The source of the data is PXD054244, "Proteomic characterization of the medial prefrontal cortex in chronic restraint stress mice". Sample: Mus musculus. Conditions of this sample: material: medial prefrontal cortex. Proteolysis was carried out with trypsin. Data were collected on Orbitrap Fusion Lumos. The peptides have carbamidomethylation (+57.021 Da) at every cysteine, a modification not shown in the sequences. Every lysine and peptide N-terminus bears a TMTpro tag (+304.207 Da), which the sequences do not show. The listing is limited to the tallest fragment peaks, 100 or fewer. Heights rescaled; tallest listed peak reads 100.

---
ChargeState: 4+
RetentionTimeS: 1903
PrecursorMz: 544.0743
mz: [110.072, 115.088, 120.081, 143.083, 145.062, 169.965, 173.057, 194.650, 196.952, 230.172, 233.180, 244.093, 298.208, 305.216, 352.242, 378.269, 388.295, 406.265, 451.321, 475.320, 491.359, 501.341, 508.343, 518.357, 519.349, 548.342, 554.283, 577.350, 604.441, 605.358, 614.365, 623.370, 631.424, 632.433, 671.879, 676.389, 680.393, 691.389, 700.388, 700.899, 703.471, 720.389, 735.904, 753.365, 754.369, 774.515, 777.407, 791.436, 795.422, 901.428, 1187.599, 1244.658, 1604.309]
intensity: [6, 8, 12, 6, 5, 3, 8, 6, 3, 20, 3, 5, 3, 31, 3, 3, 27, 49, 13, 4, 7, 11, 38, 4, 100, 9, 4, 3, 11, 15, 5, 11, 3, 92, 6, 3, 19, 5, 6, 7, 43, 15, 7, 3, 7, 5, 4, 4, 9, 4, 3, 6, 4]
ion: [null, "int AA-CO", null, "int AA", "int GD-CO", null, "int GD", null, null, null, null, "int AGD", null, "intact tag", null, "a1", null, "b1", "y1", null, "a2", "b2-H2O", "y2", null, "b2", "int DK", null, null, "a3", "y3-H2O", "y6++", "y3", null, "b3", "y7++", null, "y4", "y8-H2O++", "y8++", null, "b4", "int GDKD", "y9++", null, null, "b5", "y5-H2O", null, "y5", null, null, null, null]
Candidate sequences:
1) TLLAAGDKDGDGK - 99%
Monoisotopic mass: 2172.2572 Da
Error: +5.0 ppm
Explained intensity: 79%
Cleavages seen: 12 of 12
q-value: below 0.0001
Protein: Parvalbumin alpha (Pvalb, P32848)
Protein positions: 85-97
Organism: Mus musculus